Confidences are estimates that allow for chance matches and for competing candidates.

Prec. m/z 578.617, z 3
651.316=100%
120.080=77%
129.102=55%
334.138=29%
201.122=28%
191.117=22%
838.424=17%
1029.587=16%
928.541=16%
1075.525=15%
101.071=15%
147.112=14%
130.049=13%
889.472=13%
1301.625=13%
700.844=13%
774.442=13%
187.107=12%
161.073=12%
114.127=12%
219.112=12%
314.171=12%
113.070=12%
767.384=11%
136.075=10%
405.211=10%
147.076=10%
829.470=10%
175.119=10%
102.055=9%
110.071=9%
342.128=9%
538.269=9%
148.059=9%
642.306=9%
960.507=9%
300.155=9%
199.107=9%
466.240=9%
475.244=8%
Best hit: FADVPEDADKEQTLR
ID confidence: very high, 99%
Monoisotopic mass: 1732.8268 Da
Bonds covered: 8 of 14
Protein match: ABC transporter substrate-binding protein (GXM18_06760, A0ABX6J598)
Location: 71-85
Organism: Blautia producta
Precursor neutral mass: 1732.829 Da
Order taken from the database: F1-A2, P5-E6, K10-L14
Interpreted peaks: 175.12 (y1 +R), 774.44 (y6), 889.47 (y7 +D), 960.51 (y8 +A), 1075.53 (y9 +D), 538.27 (y9(2+)), 1301.63 (y11 +PE), 651.32 (y11(2+)), 700.84 (y12(2+) +V), 219.11 (b2 +FA), 334.14 (b3 +D), 642.31 (y11-H2O(2+)), 191.12 (a2), 342.13 (int PED), 101.07 (Q immonium), 102.06 (E immonium), 120.08 (F immonium)

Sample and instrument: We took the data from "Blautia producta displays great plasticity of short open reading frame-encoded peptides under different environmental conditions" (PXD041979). The sample originates from Blautia producta ATCC 27340 = DSM 2950. Conditions of this sample: strain: DSM 2950; genome: CP039126; material: cells; time: exponential phase; medium: YCFA; extract: low-molecular-weight fraction, basic depletion (ACN/TEAB). The protein sample was treated with trypsin for digestion. Fragmentation was carried out by HCD.